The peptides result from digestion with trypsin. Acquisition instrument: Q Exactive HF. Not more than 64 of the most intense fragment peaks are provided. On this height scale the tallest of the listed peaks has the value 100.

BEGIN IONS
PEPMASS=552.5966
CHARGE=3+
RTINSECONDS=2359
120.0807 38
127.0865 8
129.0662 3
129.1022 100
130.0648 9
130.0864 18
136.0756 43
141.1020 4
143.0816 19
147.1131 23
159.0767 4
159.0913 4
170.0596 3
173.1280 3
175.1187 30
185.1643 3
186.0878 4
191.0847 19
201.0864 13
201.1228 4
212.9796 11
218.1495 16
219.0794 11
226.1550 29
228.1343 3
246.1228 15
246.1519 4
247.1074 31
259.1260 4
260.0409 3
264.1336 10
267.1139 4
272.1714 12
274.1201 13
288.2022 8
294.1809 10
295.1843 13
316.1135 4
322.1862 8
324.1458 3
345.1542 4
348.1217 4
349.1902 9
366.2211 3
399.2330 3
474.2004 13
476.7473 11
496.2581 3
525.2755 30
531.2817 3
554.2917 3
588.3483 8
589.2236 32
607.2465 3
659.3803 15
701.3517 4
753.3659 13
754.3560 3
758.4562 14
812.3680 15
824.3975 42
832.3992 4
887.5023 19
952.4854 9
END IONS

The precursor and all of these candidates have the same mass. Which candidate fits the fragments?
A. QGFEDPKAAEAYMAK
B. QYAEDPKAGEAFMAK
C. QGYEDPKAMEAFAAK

Answer: B

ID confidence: 0.99
Ions assigned:
* 147.11 = y1
* 218.15 = y2
* 349.19 = y3
* 496.26 = y4
* 753.37 = y7
* 824.40 = y8
* 952.49 = y9
* 476.75 = y9 2+
* 525.28 = y10 2+
* 129.10 = y1-H2O
* 130.09 = y1-NH3
* 201.12 = y2-NH3
* 274.12 = b2-H2O
* 345.15 = b3-H2O
* 474.20 = b4-H2O
* 589.22 = b5-H2O
* 264.13 = a2
* 129.07 = internal AG
* 201.09 = internal AE
* 226.16 = internal PK
* 316.11 = internal AED
* 554.29 = internal PKAGEA
* 120.08 = imm. F
* 136.08 = imm. Y